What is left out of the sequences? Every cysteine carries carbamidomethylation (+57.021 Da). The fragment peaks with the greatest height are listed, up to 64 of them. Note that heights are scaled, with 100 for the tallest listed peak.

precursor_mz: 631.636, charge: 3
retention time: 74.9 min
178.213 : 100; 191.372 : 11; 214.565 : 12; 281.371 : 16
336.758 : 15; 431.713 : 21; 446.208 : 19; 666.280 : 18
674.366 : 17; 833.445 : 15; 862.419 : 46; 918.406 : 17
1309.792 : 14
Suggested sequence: YK[GG]YGYEIPVDMLCK, probability 0.60
Observed mass: 1891.886 Da
Marked peaks: 431.713 y_7^2+ | 862.419 y_7 | 918.406 b_6

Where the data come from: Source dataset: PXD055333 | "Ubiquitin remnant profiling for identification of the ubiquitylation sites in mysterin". The sample material stems from Homo sapiens. Sample details: strain: HEK293T; material: cells; genotype: mysterin ATPase mutant (K2426A/K2775A) overexpression; extract: K-ε-GG ubiquitin remnant peptide enrichment. The enzyme used for digestion was trypsin. Acquisition: HCD on Orbitrap Fusion Lumos.